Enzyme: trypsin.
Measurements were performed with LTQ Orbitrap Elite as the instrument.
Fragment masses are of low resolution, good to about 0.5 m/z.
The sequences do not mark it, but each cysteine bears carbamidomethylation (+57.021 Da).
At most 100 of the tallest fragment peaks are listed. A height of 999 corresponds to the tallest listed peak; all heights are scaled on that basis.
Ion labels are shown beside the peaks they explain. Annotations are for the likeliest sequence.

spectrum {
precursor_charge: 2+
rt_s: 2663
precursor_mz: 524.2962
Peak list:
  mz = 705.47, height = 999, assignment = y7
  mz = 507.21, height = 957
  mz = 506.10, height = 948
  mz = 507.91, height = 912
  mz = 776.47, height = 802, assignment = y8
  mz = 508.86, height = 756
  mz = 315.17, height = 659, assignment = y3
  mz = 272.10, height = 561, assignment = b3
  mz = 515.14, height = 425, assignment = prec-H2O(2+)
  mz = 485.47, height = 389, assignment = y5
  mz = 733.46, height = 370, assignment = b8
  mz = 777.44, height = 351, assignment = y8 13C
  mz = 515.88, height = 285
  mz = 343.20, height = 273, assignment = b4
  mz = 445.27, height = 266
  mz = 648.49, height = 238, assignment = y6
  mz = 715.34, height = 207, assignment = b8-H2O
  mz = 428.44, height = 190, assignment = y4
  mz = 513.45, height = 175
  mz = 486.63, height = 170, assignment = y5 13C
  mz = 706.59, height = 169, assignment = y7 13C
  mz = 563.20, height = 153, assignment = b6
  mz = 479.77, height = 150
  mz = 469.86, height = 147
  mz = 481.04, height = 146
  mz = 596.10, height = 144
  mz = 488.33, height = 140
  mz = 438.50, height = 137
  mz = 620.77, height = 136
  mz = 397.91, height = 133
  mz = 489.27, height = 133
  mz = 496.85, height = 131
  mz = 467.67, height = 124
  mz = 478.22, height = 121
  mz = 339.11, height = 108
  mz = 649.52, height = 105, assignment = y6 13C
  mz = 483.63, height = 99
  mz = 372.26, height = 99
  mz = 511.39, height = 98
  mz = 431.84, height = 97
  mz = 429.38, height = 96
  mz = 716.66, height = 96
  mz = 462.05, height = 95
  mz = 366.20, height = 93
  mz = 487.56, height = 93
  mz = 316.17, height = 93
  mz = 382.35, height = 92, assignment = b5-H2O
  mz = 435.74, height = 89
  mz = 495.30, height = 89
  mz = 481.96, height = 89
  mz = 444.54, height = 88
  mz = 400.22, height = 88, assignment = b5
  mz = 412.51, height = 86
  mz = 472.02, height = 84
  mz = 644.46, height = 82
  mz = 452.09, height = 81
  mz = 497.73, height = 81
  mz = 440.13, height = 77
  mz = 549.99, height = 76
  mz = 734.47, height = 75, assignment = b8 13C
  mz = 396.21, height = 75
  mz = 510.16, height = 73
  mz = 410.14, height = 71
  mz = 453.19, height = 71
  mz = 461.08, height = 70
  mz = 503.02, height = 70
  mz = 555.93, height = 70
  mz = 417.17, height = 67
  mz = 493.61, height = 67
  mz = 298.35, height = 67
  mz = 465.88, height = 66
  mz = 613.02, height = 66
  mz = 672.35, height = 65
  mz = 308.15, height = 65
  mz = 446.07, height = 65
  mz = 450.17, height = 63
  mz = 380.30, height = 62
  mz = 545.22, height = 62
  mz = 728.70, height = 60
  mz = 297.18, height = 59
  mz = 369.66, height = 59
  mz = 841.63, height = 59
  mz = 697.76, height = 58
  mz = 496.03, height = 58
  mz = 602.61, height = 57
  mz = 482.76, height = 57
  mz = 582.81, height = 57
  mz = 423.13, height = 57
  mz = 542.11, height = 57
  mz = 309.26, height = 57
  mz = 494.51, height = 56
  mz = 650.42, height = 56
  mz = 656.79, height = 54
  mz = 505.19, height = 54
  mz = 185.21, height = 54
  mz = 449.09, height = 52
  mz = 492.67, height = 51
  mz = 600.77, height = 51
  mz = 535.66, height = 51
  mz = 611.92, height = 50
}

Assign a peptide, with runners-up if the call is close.
- TGIAGYGLPAK (confidence 99%)

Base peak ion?
The peak at m/z 705.47 is assigned to y7, which represents the last 7 residues (GYGLPAK), charge 1+.

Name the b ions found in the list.
b3, b4, b5, b6 and b8.